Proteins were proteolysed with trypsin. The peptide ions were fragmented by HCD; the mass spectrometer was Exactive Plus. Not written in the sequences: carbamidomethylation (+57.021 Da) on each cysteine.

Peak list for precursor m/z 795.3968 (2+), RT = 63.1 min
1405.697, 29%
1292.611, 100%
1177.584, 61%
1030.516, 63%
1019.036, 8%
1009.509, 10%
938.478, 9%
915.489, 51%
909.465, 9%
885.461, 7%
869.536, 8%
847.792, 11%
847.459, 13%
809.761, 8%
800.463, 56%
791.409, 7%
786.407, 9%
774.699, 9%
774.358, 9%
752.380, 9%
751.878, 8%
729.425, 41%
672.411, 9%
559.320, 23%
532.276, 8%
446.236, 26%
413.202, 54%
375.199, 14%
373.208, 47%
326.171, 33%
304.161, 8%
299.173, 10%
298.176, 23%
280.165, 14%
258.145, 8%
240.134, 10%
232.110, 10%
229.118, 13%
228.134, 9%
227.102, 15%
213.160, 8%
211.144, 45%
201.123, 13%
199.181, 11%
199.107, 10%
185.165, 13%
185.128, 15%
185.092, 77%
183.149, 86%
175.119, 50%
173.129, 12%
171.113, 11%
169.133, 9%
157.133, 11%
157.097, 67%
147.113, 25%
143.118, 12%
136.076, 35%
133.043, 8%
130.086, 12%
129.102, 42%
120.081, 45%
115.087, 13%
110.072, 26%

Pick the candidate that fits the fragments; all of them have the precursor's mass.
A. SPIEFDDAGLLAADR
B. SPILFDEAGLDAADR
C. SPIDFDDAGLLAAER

C, i.e. SPIDFDDAGLLAAER. Tally of matched b and y ions: 6 for A, 6 for B and 16 for C.

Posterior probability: 0.99
Fragment assignments: 175.119 y(1); 304.161 y(2); 375.199 y(3); 446.236 y(4); 559.320 y(5); 729.425 y(7); 800.463 y(8); 915.489 y(9); 1030.516 y(10); 1177.584 y(11); 1292.611 y(12); 1405.697 y(13); 751.878 y(14)(2+); 185.092 b(2); 298.176 b(3); 413.202 b(4); 280.165 b(3)-18; 157.097 a(2); 143.118 int GL-28; 157.133 int LA-28; 171.113 int GL; 183.149 int PI-28; 185.128 int LA; 201.123 int ID-28; 211.144 int PI; 229.118 int ID; 326.171 int PID; 120.081 F immonium; 752.380 y(14)(2+) isotope